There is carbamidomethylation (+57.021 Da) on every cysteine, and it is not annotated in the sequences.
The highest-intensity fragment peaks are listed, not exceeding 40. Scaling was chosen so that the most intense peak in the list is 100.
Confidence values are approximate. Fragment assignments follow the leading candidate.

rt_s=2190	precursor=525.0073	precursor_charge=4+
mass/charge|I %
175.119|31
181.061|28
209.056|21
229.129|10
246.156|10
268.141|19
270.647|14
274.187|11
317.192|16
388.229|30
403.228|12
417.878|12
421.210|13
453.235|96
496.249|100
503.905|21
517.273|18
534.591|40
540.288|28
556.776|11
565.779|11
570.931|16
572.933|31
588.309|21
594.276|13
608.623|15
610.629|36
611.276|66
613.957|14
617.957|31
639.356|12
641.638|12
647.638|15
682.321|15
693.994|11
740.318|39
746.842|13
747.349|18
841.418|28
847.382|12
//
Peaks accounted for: 175.119 = y1 +R; 246.156 = y2 +A; 317.192 = y3 +A; 388.229 = y4 +A; 517.273 = y5 +E; 588.309 = y6 +A; 565.779 = y10++; 453.235 = y12+++ +AR; 534.591 = y14+++ +DE; 572.933 = y15+++ +D; 610.629 = y16+++ +L; 268.141 = b2 +(-17.03)-QR; 496.249 = b4 +LD; 611.276 = b5 +D; 740.318 = b6 +E; 417.878 = b10+++; 503.905 = b12+++ +EE; 594.276 = b15+++ +AEA; 617.957 = b16+++ +A; 641.638 = b17+++ +A; 229.129 = y2-NH3; 556.776 = y10-H2O++; 682.321 = b11-NH3++; 746.842 = b12-NH3++; 747.349 = b12-NH3++ M+1
Possible sequences:
#1 (-17.03)-QRLDDEARQREEAEAAAR, probability 99%
Chemical formula: C83H137N31O33
Precursor mass error: +0.3 ppm
Share of listed intensity explained: 74%
Protein: Neurofilament heavy polypeptide (NEFH, P12036)
Residues: 183-200
Protein's organism: Homo sapiens
Neutral mass: 2096.000 Da

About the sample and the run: The sample was obtained from Homo sapiens. Sample details: clinical group: histologically normal; time: adult; material: frontal cortex; extract: basic reversed-phase peptide fractionation; method: basic reversed-phase fractionation, LTQ Orbitrap Elite; fraction: 02. For digestion, trypsin was used. The fragments were produced by HCD.